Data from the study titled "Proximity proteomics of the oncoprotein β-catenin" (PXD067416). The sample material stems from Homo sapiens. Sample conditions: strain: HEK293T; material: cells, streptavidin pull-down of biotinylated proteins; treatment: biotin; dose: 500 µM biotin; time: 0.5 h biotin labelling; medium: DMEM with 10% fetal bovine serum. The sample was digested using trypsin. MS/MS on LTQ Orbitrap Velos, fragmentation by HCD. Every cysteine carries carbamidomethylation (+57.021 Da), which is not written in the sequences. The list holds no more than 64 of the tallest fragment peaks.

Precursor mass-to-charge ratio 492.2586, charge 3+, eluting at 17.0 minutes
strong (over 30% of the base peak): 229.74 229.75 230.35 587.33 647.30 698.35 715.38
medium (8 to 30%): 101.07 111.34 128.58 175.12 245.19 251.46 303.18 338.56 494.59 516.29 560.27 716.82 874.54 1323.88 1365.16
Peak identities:
- 175.12: y1+
- 303.18: y2+
- 516.29: y4+
- 587.33: y5+
- 715.38: y6+
- 560.27: b5+
- 647.30: b6+
- 698.35: y6-NH3+
- 101.07: Q immonium
Potential peptides:
1. NKSTESLQANVQR | near certain, 99%
Mods: none | Share of listed intensity explained: 47% | Source protein: Large ribosomal subunit protein eL13 (RPL13, P26373) | Position in protein: 104-116 | Organism: Homo sapiens | Neutral mass: 1473.754 Da | Order not fixed by the main ion series: N1-E5, N10-V11